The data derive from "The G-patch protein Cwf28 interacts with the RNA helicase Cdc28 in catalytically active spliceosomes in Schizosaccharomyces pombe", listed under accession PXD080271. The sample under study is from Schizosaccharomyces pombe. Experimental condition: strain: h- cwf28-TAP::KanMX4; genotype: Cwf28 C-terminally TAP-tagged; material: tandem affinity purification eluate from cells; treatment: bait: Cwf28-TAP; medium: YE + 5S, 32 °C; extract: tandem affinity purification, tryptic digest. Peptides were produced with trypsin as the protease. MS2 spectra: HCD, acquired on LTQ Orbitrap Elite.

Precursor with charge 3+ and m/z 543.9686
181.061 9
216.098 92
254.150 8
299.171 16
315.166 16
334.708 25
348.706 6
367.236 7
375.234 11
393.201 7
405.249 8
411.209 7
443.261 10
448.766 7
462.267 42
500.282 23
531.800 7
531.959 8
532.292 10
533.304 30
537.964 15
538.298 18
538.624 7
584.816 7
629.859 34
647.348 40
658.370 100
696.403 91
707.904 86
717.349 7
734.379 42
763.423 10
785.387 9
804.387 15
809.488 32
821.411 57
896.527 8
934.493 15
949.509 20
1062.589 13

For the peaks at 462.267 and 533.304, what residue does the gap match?
The peaks are 71.037 apart, matching alanine (A) with residue mass 71.037.

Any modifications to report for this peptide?
Nope.

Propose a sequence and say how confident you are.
{"KSQVGPVLSSNASTVR": "almost certain, 99%"}

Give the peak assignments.
375.234 = y3; 462.267 = y4; 533.304 = y5; 647.348 = y6; 734.379 = y7; 821.411 = y8; 411.209 = y8(2+); 934.493 = y9; 443.261 = b4; 500.282 = b5; 299.171 = b6(2+); 696.403 = b7; 348.706 = b7(2+); 809.488 = b8; 405.249 = b8(2+); 896.527 = b9; 448.766 = b9(2+); 584.816 = b12(2+); 717.349 = y7-NH3; 804.387 = y8-NH3; 537.964 = precursor-H2O(3+); 538.298 = precursor-NH3(3+); 216.098 = int. SQ; 254.150 = int. VGP; 315.166 = int. SQV; 367.236 = int. GPVL